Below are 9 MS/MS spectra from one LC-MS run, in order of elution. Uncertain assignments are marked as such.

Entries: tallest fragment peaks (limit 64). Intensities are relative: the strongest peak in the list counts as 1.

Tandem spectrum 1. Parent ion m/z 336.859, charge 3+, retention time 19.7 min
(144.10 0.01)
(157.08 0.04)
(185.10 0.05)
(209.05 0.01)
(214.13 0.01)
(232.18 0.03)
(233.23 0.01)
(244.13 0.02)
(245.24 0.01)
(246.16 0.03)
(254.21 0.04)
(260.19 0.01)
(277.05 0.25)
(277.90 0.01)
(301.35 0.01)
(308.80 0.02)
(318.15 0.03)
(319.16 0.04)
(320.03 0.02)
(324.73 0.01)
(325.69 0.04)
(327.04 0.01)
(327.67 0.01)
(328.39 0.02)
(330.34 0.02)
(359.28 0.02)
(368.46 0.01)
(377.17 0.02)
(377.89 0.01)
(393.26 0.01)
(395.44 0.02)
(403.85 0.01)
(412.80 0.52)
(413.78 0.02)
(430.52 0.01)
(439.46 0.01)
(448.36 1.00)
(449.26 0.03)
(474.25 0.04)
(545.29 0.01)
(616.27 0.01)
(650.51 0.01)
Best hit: IAAHAADVAR(me)
Confidence in the match: 0.45
Close rivals: IAAHAAD(me)VAR, 0.40
These differ only in where the modification sits.
Interpreted peaks (best match): 359.28 [y(3)], 474.25 [y(4)], 412.80 [y(8)++], 448.36 [y(9)++], 185.10 [b(2)], 325.69 [b(7)++], 157.08 [a(2)]

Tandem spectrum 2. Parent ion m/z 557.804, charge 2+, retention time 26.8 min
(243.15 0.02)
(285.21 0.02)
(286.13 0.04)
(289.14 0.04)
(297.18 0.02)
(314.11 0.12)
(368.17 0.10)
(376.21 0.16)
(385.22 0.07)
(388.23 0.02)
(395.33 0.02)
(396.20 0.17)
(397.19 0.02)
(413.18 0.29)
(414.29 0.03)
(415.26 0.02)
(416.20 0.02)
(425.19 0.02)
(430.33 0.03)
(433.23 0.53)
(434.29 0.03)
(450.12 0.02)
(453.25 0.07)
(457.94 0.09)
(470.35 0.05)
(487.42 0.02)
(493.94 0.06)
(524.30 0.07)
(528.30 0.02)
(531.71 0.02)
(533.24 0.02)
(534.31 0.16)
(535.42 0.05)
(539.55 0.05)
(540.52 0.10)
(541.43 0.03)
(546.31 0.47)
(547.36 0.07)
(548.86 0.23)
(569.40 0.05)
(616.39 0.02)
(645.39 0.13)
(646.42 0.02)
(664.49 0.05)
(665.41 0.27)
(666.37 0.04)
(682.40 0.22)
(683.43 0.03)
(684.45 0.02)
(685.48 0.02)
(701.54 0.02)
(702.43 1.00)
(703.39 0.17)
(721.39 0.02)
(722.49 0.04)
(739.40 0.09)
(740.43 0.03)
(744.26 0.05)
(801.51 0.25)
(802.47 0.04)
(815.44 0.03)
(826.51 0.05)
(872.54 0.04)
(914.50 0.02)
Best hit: no reliable match

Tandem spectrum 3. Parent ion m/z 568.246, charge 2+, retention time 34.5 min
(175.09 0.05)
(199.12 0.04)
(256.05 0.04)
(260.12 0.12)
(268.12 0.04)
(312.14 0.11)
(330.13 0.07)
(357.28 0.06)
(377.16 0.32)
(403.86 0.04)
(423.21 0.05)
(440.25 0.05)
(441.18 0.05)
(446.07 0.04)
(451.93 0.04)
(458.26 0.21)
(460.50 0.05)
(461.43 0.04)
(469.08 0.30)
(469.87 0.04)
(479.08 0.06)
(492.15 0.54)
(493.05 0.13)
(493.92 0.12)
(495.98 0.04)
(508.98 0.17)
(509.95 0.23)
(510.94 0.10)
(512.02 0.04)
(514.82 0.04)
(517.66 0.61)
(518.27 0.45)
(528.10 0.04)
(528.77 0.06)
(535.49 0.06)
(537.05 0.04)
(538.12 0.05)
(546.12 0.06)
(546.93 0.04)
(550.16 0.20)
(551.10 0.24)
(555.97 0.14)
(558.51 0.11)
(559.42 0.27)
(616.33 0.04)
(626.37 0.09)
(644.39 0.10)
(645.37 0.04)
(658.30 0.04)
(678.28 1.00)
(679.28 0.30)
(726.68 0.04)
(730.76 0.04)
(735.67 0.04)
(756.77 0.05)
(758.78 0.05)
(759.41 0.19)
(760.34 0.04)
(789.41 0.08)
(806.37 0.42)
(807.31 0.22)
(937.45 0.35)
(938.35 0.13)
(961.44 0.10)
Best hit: TPMQWN(deam)SDR
Confidence in the match: 0.99
Close rivals: none found
Interpreted peaks: 175.09 [y(1)], 377.16 [y(3)], 492.15 [y(4)], 678.28 [y(5)], 806.37 [y(6)], 403.86 [y(6)++], 937.45 [y(7)], 517.66 [y(8)++], 199.12 [b(2)], 330.13 [b(3)], 458.26 [b(4)], 644.39 [b(5)], 759.41 [b(6)], 961.44 [b(8)], 789.41 [y(6)-NH3], 508.98 [y(8)-H2O++], 312.14 [b(3)-H2O], 440.25 [b(4)-H2O], 626.37 [b(5)-H2O], 616.33 [a(5)], 559.42 [precursor-H2O++], 493.05 [y(4) M+1], 645.37 [b(5) M+1], 679.28 [y(5) M+1], 760.34 [b(6) M+1], 807.31 [y(6) M+1], 938.35 [y(7) M+1]

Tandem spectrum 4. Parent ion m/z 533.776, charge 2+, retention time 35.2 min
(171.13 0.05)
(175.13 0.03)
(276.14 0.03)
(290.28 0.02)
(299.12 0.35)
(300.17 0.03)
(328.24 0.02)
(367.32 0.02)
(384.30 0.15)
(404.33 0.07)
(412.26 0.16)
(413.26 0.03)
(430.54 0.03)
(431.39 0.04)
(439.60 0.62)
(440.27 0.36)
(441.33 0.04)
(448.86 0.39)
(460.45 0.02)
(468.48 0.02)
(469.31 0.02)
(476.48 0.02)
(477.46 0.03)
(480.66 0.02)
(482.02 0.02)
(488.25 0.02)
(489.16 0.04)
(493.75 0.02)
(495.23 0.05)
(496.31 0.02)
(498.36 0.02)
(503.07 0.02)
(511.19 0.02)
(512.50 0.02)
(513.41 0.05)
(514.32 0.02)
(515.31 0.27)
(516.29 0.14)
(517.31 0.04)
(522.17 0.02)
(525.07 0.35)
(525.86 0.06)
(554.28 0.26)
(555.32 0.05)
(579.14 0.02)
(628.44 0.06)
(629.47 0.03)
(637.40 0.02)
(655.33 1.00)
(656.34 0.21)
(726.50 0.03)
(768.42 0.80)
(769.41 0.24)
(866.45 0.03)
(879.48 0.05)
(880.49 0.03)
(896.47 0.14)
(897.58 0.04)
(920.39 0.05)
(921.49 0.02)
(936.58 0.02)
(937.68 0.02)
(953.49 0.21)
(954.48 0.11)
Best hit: unknown

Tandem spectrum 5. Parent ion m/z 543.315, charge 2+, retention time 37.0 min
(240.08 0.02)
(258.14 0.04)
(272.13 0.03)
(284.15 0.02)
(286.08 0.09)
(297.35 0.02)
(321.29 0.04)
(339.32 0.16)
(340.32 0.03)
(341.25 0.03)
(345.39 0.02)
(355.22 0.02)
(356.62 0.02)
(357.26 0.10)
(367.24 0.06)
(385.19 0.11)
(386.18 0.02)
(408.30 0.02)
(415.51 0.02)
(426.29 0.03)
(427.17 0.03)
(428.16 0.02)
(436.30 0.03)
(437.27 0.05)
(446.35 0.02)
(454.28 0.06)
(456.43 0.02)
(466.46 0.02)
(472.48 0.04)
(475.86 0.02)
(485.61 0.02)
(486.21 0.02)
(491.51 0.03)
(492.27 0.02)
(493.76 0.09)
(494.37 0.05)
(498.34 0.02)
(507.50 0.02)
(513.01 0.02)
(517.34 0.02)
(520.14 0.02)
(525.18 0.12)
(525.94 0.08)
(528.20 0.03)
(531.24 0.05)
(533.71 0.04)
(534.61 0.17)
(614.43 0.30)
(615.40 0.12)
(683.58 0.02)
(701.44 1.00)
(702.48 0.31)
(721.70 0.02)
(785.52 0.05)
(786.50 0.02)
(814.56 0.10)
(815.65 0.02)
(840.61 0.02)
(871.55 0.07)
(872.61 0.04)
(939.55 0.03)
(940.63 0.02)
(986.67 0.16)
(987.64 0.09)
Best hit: VN(deam)GISPATVVK
Confidence in the match: 0.99
Close rivals: none found
Interpreted peaks: 345.39 [y(3)], 446.35 [y(4)], 517.34 [y(5)], 614.43 [y(6)], 701.44 [y(7)], 814.56 [y(8)], 871.55 [y(9)], 436.30 [y(9)++], 986.67 [y(10)], 493.76 [y(10)++], 272.13 [b(3)], 385.19 [b(4)], 840.61 [b(9)], 939.55 [b(10)], 367.24 [b(4)-H2O], 454.28 [b(5)-H2O], 357.26 [a(4)], 534.61 [precursor-H2O++], 386.18 [b(4) M+1], 615.40 [y(6) M+1], 702.48 [y(7) M+1], 815.65 [y(8) M+1], 872.61 [y(9) M+1], 940.63 [b(10) M+1], 987.64 [y(10) M+1]

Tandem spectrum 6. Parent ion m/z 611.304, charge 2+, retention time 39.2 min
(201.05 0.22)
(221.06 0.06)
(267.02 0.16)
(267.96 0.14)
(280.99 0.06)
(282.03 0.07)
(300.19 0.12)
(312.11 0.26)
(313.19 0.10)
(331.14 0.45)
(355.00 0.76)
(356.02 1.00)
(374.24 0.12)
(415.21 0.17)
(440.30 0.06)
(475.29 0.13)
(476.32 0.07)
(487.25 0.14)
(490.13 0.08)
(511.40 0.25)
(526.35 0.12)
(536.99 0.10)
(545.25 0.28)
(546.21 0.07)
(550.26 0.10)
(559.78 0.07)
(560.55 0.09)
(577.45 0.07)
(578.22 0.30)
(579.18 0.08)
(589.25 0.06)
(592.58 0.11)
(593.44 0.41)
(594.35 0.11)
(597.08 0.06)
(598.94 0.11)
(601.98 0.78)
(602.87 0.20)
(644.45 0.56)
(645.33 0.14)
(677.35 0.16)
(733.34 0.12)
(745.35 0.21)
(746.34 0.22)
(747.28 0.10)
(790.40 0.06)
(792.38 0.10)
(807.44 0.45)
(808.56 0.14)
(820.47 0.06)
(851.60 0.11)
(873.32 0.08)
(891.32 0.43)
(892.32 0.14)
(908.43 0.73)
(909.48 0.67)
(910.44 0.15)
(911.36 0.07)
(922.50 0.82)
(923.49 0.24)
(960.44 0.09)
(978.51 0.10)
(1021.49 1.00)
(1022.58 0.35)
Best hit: no reliable match

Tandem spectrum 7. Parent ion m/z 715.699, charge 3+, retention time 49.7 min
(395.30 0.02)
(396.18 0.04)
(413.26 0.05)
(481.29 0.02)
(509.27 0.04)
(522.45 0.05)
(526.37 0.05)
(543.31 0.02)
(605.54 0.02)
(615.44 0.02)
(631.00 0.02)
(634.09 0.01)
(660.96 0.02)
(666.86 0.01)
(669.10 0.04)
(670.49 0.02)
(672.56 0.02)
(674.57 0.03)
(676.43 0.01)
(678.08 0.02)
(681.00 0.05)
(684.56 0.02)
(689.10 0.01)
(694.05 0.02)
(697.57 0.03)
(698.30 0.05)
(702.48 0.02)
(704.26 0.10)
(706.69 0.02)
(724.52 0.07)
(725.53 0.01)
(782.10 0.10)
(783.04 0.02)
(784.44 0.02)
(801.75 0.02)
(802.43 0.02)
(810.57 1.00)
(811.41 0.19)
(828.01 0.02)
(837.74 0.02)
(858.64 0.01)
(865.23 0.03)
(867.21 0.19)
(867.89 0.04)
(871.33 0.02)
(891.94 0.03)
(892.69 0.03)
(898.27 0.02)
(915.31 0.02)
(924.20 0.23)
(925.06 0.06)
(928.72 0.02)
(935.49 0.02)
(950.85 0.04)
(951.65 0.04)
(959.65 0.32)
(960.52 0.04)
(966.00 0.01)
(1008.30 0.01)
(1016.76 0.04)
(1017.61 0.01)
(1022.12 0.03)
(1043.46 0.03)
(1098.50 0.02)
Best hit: INANIGN(deam)SALSSNVDEELRK
Confidence in the match: 0.70
Close rivals: INANIGNSALSSN(deam)VDEELRK, 0.25
These differ only in where the modification sits.
Interpreted peaks (best match): 674.57 [y(5)], 681.00 [y(12)++], 724.52 [y(13)++], 782.10 [y(14)++], 810.57 [y(15)++], 867.21 [y(16)++], 924.20 [y(17)++], 959.65 [y(18)++], 1016.76 [y(19)++], 413.26 [b(4)], 526.37 [b(5)], 698.30 [b(7)], 396.18 [b(4)-NH3], 509.27 [b(5)-NH3]

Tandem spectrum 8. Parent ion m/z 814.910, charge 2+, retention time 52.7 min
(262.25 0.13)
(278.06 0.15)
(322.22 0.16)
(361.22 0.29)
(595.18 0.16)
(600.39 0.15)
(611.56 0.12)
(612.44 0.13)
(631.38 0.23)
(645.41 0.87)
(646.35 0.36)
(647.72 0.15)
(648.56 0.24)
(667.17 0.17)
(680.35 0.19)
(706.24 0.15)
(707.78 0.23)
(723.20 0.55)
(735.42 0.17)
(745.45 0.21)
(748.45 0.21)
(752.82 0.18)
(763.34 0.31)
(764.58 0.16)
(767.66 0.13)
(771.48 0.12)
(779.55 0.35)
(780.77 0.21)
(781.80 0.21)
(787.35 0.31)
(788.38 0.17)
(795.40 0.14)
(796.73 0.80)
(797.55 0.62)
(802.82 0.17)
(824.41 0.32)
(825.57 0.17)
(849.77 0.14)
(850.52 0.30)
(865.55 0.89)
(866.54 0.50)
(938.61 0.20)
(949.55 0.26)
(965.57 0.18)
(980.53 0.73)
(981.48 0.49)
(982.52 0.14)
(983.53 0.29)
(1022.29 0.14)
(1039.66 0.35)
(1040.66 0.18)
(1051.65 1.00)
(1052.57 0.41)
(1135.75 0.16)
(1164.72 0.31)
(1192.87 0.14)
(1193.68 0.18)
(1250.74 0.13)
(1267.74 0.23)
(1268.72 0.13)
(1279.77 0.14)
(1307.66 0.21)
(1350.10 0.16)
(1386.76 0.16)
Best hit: ALHDGWVQ(deam)GTAFTPK
Confidence in the match: 0.90
Close rivals: none found
Interpreted peaks: 361.22 [y(7)++], 850.52 [y(8)], 949.55 [y(9)], 1135.75 [y(10)], 1192.87 [y(11)], 1307.66 [y(12)], 723.20 [y(13)++], 322.22 [b(3)], 680.35 [b(6)], 965.57 [b(9)], 1267.74 [b(12)-NH3], 779.55 [b(7) or y(14)++], 1268.72 [b(12)-NH3 M+1]

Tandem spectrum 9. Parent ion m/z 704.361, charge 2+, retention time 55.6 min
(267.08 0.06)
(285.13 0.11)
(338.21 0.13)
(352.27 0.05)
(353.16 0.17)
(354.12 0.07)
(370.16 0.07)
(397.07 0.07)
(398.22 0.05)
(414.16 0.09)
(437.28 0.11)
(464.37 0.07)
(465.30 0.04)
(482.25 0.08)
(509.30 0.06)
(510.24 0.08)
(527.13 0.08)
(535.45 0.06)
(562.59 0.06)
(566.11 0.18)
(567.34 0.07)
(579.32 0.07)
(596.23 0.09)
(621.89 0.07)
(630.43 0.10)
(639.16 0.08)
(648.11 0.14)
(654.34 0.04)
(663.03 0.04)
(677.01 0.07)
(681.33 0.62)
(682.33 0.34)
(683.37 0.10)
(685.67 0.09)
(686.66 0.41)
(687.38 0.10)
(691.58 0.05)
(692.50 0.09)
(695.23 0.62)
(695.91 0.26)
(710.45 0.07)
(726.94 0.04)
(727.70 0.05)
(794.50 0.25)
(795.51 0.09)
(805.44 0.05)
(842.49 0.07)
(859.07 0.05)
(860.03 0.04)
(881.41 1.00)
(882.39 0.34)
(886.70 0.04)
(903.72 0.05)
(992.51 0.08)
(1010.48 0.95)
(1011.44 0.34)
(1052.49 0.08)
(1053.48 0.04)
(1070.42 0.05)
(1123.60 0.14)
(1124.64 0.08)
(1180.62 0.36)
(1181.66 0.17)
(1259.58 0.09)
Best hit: not identified

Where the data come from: The sample was sourced from Granulicella sp. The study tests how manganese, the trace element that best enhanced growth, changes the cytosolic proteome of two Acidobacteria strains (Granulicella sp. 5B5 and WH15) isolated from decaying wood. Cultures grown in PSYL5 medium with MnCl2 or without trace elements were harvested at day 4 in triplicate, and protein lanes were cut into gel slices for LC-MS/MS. Sample conditions: strain: 5B5; genome: CP046444; material: cells (cytosolic protein extract); time: day 4 of growth; medium: PSYL5 medium. Protein cleavage by trypsin. Instrument = LTQ Orbitrap Velos; fragmentation = CID. MS2 resolution: low (0.5 m/z tolerance).